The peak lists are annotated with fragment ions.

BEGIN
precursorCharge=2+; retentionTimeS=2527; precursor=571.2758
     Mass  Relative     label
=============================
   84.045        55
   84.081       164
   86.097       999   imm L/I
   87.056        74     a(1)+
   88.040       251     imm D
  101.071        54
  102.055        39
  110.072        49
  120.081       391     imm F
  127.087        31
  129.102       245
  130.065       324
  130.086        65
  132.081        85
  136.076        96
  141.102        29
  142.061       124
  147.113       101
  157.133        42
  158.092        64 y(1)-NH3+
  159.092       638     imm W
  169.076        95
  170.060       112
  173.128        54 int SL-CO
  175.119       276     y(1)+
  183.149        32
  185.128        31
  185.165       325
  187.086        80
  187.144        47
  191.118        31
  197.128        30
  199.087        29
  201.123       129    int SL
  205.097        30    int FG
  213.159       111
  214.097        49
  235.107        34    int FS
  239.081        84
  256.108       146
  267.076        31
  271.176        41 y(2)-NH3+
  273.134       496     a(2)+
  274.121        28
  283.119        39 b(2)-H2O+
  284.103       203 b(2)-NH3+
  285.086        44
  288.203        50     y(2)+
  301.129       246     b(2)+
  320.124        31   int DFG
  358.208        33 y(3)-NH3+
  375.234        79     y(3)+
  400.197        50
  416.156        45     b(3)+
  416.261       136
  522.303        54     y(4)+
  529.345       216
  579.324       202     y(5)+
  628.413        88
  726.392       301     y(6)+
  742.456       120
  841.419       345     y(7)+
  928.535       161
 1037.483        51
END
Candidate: NWDFGFSLR
How sure: confident, 99%
Mods: none
Calculated monoisotopic mass: 1140.5352 Da
Intensity explained: 58%
Cleavages seen: 7 of 8
Probable co-eluting peptide: IVWNVLGALR (2+), giving b(2)+ 213.159, y(4)+ 416.261, y(5)+ 529.345, y(6)+ 628.413, y(7)+ 742.456, y(8)+ 928.535

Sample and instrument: Digested with trypsin. Peptides were fragmented with HCD and the spectra were recorded on Q Exactive.